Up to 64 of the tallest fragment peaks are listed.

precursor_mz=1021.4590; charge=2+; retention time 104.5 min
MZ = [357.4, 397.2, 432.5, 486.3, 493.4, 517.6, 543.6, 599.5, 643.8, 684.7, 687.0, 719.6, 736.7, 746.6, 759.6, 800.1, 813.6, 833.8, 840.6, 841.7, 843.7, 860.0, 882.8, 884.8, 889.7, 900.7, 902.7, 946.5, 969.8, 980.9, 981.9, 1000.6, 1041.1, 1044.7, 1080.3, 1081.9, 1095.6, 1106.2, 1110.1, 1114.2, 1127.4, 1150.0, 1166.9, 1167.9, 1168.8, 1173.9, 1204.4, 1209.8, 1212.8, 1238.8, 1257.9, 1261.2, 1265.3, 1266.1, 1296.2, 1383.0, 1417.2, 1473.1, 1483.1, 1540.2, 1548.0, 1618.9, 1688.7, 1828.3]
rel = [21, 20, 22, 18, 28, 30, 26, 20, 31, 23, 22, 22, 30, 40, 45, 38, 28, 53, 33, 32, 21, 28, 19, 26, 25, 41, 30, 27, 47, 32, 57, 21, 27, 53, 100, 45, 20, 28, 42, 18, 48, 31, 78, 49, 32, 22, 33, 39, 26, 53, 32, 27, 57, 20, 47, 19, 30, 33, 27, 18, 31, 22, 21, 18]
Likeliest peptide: SEEITTGSAWFSFLESHN (confidence 50%); something unlisted (confidence 50%)
Neutral mass: 2040.903 Da
Assigned peaks:
357.4 y3
486.3 y4
599.5 y5
746.6 y6
833.8 y7
980.9 y8
1044.7 b10-H2O
1166.9 y9
1167.9 y9 isotope
1209.8 b11
1483.1 y13

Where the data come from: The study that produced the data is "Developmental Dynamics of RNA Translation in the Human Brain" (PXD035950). The sample material stems from Homo sapiens. Experimental condition: material: neurons. Protease: trypsin. Acquired on LTQ Orbitrap Velos with CID. Expect fragment mass errors of up to 0.5 m/z.